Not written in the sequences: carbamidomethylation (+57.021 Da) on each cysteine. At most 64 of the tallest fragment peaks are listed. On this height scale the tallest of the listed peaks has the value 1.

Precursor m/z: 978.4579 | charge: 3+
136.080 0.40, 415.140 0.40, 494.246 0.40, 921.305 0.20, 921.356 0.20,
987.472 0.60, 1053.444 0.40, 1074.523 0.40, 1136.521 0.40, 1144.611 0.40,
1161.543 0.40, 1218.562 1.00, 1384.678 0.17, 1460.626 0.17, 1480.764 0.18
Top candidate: GIM(ox)GYTEDAVVSTDFLGSSYSSIFDQK
Conf.: low, 60%
Peak identities: 1218.562 -> y(11), 987.472 -> y(8), 494.246 -> y(8)^2, 1053.444 -> b(10), 1074.523 -> y(9), 1161.543 -> y(10)

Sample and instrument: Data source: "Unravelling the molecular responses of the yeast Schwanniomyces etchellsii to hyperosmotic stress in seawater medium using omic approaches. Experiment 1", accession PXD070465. Experimental condition: organism: Schwanniomyces etchellsii; strain: CECT 11406; material: yeast cells. The digesting enzyme was trypsin. The instrument in this experiment was TripleTOF 6600+.